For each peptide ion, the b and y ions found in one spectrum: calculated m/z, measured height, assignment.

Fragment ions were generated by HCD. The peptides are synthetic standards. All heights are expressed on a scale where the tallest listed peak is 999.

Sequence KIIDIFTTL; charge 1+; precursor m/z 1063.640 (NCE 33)
242.19 180 b2
355.27 460 b3
470.30 999 b4
583.38 949 b5
730.45 440 b6
831.50 290 b7
932.55 210 b8

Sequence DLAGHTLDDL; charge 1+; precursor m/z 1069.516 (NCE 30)
229.12 70 b2
494.24 839 b5
576.29 60 y5
595.28 999 b6
708.37 280 b7
713.35 280 y6
770.37 320 y7
823.39 509 b8
841.41 160 y8
938.42 470 b9
954.49 90 y9

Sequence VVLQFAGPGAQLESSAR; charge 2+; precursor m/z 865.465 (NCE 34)
175.12 90 y1
199.14 410 b2
312.23 100 b3
420.22 140 y4
440.29 70 b4
508.26 70 y10^2
536.77 60 y11^2
549.26 60 y5
587.36 30 b5
662.35 90 y6
790.41 110 y7
861.44 80 y8
918.46 80 y9
1015.52 649 y10
1072.54 999 y11
1143.58 729 y12
1290.64 490 y13
1418.70 110 y14
1531.79 80 y15

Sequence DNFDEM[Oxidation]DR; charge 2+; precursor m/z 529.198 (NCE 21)
175.12 150 y1
230.08 999 b2
290.15 210 y2
377.15 150 b3
414.66 390 y6^2
437.18 320 y3
566.22 470 y4
681.25 899 y5
828.32 919 y6

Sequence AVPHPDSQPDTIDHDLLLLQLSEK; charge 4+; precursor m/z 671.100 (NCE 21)
147.11 16 y1
171.11 312 b2
359.21 78 y6^2
363.19 62 y3
415.75 62 y7^2
416.70 94 b8^2
476.27 94 y4
573.26 16 b11^2
604.33 187 y5
617.34 281 y16^3
655.66 31 b18^3
693.36 16 b19^3
717.41 203 y6
759.73 16 y20^3
768.94 31 y13^2
813.36 31 b15^2
819.46 78 y14^2
830.50 109 y7
832.39 390 b8
837.76 999 y22^3
869.91 187 b16^2
876.97 47 y15^2
925.50 578 y16^2
926.45 484 b17^2
943.58 16 y8
982.99 265 b18^2
1039.53 47 b19^2
1103.56 16 b20^2
1139.08 109 y20^2

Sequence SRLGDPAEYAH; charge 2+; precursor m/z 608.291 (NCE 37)
156.08 959 y1
227.11 320 y2
244.14 40 b2
313.67 40 b6^2
349.19 30 b7^2
390.18 50 y3
413.71 30 b8^2
414.25 10 b4
519.22 10 y4
529.27 999 b5
626.33 20 b6
687.31 50 y6
697.36 110 b7
826.41 360 b8
989.47 100 b9
1060.51 80 b10

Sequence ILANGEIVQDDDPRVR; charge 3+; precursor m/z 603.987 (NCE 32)
175.12 50 y1
227.18 320 b2
264.17 290 y4^2
274.19 20 y2
298.21 40 b3
321.69 20 y5^2
379.20 30 y6^2
436.71 10 y7^2
500.74 50 y8^2
527.34 999 y4
550.28 120 y9^2
598.32 30 b6
606.82 150 y10^2
642.37 100 y5
671.34 60 y11^2
699.85 190 y12^2
756.87 270 y13^2
792.39 849 y14^2
848.93 180 y15^2
1000.48 30 y8
1099.55 30 y9

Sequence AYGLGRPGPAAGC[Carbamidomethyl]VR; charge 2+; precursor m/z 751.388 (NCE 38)
175.12 340 y1
235.11 200 b2
274.19 50 y2
292.13 400 b3
365.69 40 y7^2
394.20 70 y8^2
405.21 40 b4
442.72 90 y9^2
491.24 60 y4
520.77 20 y10^2
549.29 20 y11^2
562.28 50 y5
605.83 30 y12^2
618.34 250 b6
633.31 30 y6
634.34 40 y13^2
730.37 140 y7
772.41 20 b8
787.39 130 y8
884.44 999 y9
940.50 70 b10
1011.54 70 b11
1040.54 20 y10
1068.56 80 b12
1228.59 50 b13
1327.66 30 b14

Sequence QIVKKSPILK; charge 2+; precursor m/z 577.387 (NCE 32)
147.11 839 y1
242.15 579 b2
260.20 719 y2
341.22 140 b3
407.28 220 y7^2
456.82 340 y8^2
470.33 340 y4
504.33 200 b9^2
513.36 140 y9^2
557.37 420 y5
685.46 500 y6
813.56 599 y7
894.58 140 b8
912.62 999 y8
1007.66 140 b9
1025.71 60 y9

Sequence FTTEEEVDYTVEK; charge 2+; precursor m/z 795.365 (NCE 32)
147.11 250 y1
249.12 549 b2
276.16 450 y2
350.17 50 b3
375.22 390 y3
476.27 659 y4
479.21 190 b4
608.26 180 b5
639.33 749 y5
671.31 90 y11^2
737.30 120 b6
754.36 999 y6
836.37 50 b7
853.43 759 y7
951.39 20 b8
982.47 779 y8
1111.52 989 y9
1240.56 539 y10
1341.61 709 y11
1442.65 100 y12
1443.62 70 b12

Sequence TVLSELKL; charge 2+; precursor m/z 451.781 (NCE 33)
132.10 40 y1
201.12 979 b2
260.20 669 y2
314.21 40 b3
351.72 10 y6^2
373.28 260 y3
401.24 10 b4
502.32 100 y4
589.36 549 y5
702.44 999 y6
801.51 50 y7

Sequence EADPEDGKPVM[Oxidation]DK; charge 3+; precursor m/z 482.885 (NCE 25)
147.11 20 y1
201.09 50 b2
303.15 70 y5^2
395.71 60 y7^2
409.18 10 y3
453.22 110 y8^2
517.74 100 y9^2
566.27 999 y10^2
605.30 130 y5
623.78 300 y11^2
659.30 30 y12^2
790.41 10 y7
905.44 20 y8

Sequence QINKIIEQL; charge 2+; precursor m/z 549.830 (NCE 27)
132.10 443 y1
242.15 999 b2
260.16 624 y2
389.20 227 y3
420.25 182 b7^2
429.26 34 y7^2
484.29 454 b4
502.29 102 y4
597.37 272 b5
615.37 68 y5
710.46 375 b6
743.47 114 y6
839.50 590 b7
857.51 783 y7
967.56 125 b8
970.59 91 y8

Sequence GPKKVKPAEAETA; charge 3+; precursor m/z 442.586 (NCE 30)
155.08 100 b2
191.10 519 y2
283.18 100 b3
319.72 140 b6^2
403.77 60 b8^2
411.27 70 b4
468.29 210 b9^2
503.81 480 b10^2
510.34 200 b5
568.33 999 b11^2
618.85 390 b12^2
638.43 90 b6